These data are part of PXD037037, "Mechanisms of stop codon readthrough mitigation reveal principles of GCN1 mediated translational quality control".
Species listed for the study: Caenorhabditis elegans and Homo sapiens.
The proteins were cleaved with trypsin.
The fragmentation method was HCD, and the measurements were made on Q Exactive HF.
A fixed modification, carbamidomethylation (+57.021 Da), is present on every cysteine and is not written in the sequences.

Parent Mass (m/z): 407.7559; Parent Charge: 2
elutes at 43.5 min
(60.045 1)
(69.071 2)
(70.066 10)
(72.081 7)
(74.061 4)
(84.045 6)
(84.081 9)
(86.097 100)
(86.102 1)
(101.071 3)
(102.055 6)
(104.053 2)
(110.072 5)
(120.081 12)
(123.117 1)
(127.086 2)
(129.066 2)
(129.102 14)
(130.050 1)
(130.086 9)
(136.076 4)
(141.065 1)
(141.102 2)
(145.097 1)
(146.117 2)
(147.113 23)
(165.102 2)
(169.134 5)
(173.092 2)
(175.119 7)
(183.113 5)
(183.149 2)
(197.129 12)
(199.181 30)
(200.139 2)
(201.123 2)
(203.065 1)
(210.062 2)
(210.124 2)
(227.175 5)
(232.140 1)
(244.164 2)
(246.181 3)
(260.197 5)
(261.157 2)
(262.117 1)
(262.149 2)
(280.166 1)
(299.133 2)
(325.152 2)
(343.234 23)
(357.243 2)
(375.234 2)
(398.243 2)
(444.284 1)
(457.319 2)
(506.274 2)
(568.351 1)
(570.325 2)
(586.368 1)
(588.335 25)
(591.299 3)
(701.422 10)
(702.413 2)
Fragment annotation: y1+ +K (147.113), y2+ +V (246.181), y3+ +P (343.234), y4+ +T (444.284), y6+ +GS (588.335), y7+ +L (701.422), b2+ +IL (227.175), y1-H2O+ (129.102), y1-NH3+ (130.086), y6-H2O+ (570.325), a2+ (199.181), internal-PV-CO (169.134), internal-PV (197.129), immonium S (60.045), immonium P (70.066), immonium V (72.081), immonium T (74.061), immonium K-NH3 (84.081), immonium L/I (86.097)
Call: ILGSTPVK
Match confidence: 99%
Not ruled out: -
Modified residues: none; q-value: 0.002; Protein: Strictosidine synthase conserved region domain-containing protein (CELE_T12G3.4, Q22437); Position in protein: 44-51; Species: Caenorhabditis elegans; Residues the ladder does not order: G3-S4